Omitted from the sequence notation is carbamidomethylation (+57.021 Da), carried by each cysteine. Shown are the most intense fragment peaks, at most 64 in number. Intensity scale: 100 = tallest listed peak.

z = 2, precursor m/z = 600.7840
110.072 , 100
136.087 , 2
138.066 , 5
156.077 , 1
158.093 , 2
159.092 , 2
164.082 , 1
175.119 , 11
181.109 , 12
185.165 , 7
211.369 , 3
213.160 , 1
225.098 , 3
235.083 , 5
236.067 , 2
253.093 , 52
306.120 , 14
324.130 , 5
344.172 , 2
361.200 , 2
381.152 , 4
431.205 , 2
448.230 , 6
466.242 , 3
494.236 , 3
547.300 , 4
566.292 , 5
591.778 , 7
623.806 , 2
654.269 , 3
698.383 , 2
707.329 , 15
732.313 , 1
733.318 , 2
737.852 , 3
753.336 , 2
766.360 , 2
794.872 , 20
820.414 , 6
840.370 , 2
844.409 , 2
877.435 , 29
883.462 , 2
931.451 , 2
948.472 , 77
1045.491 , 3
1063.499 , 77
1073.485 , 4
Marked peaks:
* 110.072 = imm(H)
* 158.093 = y1-NH3+
* 159.092 = imm(W)
* 175.119 = y1+
* 225.098 = a2+
* 235.083 = b2-H2O+
* 253.093 = b2+
* 306.120 = b3-H2O+
* 324.130 = b3+
* 344.172 = y2-NH3+
* 361.200 = y2+
* 381.152 = b4+
* 431.205 = y3-NH3+
* 448.230 = y3+
* 466.242 = a5+
* 494.236 = b5+
* 547.300 = y4+
* 591.778 = prec-H2O++
* 654.269 = b6+
* 707.329 = y5+
* 753.336 = b7+
* 820.414 = y6+
* 840.370 = b8+
* 877.435 = y7+
* 931.451 = y8-NH3+
* 948.472 = y8+
* 1045.491 = y9-H2O+
* 1063.499 = y9+
Best candidate: HDAGLCVSWR 0.99
Chemical formula: C51H77N17O15S
Mass error: +2.4 ppm
Matched intensity: 85%
Precursor neutral mass: 1199.553 Da
Order not shown by the fragments: none

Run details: Origin (species): Homo sapiens. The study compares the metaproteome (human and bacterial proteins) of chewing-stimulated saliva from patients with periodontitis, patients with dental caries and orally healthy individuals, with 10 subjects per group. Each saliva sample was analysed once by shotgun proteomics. The method of fragmentation was HCD.